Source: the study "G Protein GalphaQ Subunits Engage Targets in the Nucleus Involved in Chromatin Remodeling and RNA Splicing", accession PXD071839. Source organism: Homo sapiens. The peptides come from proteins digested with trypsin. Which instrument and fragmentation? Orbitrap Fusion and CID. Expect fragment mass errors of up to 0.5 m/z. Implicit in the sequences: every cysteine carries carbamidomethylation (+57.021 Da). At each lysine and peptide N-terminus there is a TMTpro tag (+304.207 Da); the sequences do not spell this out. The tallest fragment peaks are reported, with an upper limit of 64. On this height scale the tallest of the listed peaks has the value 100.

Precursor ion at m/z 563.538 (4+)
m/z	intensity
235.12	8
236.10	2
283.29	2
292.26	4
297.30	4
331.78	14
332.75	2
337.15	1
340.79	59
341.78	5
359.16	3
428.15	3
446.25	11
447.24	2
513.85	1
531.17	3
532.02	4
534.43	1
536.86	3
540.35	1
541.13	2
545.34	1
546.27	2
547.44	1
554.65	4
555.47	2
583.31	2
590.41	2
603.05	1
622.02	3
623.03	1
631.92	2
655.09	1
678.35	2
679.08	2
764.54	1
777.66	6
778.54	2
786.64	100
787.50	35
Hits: {"TPESSHEGLITDPHSPSR": 0.99}
Modified residues: only the fixed ones
Elemental formula: C89[13C]7H152N26[15N]2O34
Bonds covered: 7 of 17
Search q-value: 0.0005
Protein match: Endothelin-converting enzyme 1 (ECE1, P42892)
Neutral mass: 2250.123 Da
Peaks accounted for: 786.64 b12++; 340.79 y6++; 446.25 y4; 292.26 y5++; 622.02 b9++; 536.86 b7++; 428.15 y4-H2O; 359.16 y3; 678.35 b10++; 447.24 y4 isotope